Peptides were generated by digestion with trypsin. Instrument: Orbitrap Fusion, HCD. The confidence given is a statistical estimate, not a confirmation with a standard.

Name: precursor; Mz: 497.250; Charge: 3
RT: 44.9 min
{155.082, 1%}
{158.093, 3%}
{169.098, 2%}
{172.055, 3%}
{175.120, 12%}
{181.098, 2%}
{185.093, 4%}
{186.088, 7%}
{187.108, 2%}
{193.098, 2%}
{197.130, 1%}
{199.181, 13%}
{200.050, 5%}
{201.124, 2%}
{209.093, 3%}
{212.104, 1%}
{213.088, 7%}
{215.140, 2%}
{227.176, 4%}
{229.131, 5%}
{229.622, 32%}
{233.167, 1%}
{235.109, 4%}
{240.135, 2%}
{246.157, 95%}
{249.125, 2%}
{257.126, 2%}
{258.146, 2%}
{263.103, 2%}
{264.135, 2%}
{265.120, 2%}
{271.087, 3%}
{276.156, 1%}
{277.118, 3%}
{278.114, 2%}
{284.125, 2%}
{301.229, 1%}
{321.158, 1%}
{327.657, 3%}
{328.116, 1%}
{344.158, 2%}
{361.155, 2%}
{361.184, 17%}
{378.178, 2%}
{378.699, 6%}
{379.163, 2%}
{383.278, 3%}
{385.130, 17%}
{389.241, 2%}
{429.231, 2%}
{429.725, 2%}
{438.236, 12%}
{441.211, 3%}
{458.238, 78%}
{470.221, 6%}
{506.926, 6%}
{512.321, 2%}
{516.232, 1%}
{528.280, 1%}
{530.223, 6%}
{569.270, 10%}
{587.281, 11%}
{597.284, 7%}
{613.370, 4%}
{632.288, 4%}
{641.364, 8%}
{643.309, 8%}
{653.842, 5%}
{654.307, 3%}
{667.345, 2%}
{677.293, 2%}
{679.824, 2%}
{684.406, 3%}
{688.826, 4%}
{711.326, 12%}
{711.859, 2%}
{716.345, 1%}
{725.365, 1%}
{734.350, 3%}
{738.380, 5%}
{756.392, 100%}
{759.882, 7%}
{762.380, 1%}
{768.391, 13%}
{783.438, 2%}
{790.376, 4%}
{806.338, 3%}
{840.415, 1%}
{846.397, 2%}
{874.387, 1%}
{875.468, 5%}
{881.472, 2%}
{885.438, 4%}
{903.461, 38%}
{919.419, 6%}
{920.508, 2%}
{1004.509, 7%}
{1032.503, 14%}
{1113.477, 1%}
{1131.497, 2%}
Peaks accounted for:
175.120 y1 +R
246.157 y2 +A
361.184 y3 +D
181.098 y3^2+
458.238 y4 +P
229.622 y4^2+
587.281 y5 +E
734.350 y6 +F
632.288 y10^2+
688.826 y11^2+ +L
227.176 b2 +LL
383.278 b3 +R
512.321 b4 +E
641.364 b5 +E
756.392 b6 +D
378.699 b6^2+
903.461 b7 +F
1032.503 b8 +E
158.093 y1-NH3
229.131 y2-NH3
344.158 y3-NH3
441.211 y4-NH3
569.270 y5-H2O
716.345 y6-H2O
679.824 y11-H2O^2+
738.380 b6-H2O
199.181 a2
613.370 a5
875.468 a7
1004.509 a8
185.093 PD-CO internal
213.088 PD internal
235.109 DF-CO internal
249.125 FE-CO internal
263.103 DF internal
277.118 FE internal
284.125 PDA internal
528.280 LREE internal
530.223 REED internal
Best match: LLREEDFEPDAR
Conf.: 0.99
Elemental formula: C64H100N18O23; Monoisotopic mass: 1488.7209 Da; Backbone bonds with an ion: 11 of 11; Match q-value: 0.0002; Precursor neutral mass: 1488.728 Da
Further peaks fit a co-eluting peptide: GGAAVDPDSGLEHSAHVLEK (4+), giving b3 186.088, b4 257.126, y2 276.156, y3 389.241, y7 783.438